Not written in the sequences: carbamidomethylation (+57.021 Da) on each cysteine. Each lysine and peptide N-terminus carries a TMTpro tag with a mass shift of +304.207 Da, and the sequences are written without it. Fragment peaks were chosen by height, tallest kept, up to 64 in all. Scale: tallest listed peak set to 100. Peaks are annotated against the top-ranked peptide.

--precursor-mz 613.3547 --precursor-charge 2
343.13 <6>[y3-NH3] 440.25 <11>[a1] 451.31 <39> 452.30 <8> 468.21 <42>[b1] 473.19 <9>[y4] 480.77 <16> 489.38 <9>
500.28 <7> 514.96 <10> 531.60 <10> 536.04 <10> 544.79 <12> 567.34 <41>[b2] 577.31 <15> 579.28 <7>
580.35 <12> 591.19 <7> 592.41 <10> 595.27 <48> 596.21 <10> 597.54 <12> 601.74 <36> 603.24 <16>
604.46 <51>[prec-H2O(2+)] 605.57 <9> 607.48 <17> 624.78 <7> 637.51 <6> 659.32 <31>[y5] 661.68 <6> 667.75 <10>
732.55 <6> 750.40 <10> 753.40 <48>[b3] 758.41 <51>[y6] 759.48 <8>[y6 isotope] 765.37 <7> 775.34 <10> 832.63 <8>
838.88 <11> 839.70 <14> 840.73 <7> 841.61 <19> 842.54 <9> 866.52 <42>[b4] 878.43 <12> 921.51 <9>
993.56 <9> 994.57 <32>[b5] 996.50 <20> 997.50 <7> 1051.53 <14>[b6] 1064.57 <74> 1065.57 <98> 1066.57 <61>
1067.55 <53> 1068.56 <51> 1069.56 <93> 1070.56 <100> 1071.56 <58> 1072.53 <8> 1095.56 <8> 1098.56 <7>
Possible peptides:
- YVWLQGR (prob. 0.99)
Modifications: only the fixed ones | Chemical formula: C52[13C]7H89N13[15N]2O13 | Calculated mass: 1224.6940 Da | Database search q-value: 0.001 | Source protein: N-acylglucosamine 2-epimerase (Renbp, P51607) | Precursor neutral mass: 1224.695 Da | Order not shown by the fragments: none

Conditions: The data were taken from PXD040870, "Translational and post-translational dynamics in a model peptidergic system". The material is from Rattus norvegicus. Sample details: strain: Sprague Dawley; material: supraoptic nucleus (neuronal cell bodies); group: treatments mixed within TMT plex: control and 48 h water deprivation; fraction: 13. Protease: trypsin. Instrument used: Orbitrap Fusion Lumos. Fragmentation used: CID. Fragment m/z values are accurate only to about 0.5.